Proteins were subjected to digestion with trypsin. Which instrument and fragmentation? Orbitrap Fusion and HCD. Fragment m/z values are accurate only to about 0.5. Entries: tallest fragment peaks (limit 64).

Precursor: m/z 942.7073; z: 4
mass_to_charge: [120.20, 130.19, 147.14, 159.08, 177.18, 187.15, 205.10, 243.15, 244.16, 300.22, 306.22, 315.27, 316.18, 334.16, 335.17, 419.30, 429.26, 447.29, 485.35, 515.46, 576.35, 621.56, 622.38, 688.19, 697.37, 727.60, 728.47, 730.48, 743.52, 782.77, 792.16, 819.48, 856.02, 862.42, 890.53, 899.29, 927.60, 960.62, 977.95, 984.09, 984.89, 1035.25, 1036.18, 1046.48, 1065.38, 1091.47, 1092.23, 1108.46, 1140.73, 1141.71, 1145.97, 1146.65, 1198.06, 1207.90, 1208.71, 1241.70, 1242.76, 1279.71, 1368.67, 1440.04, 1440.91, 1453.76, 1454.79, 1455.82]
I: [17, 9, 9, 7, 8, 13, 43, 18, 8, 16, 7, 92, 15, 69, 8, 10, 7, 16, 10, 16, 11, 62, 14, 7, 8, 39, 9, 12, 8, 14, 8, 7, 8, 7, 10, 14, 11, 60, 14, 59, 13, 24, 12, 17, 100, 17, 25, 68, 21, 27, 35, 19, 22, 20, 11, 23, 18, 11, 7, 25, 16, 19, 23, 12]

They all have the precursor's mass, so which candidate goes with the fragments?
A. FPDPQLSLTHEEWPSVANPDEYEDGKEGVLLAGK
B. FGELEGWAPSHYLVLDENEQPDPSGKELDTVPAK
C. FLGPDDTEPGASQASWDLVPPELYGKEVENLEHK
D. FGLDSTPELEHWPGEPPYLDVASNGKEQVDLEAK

FGELEGWAPSHYLVLDENEQPDPSGKELDTVPAK, choice B. b and y ions with a match: 7 for A, 29 for B, 3 for C and 7 for D.

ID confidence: confident, 99%
Annotated peaks: y1-NH3 = 130.19; y1 = 147.14; imm. W = 159.08; a2 = 177.18; b2-H2O = 187.15; b2 = 205.10; a3 = 306.22; y3 = 315.27; b3 = 334.16; b4-H2O = 429.26; b4 = 447.29; y5 = 515.46; b5 = 576.35; y12++ = 621.56; b12++ = 688.19; y14++ = 727.60; y7 = 743.52; b7 = 819.48; y16++ = 856.02; a8 = 862.42; b8 = 890.53; y18++ or y27-H2O+++ = 977.95; y27+++ = 984.09; y19++ = 1035.25; y20++ = 1091.47; y31+++ = 1145.97; y33+++ or b33+++ = 1207.90; y12 = 1241.70; y12 13C = 1242.76; y14 = 1453.76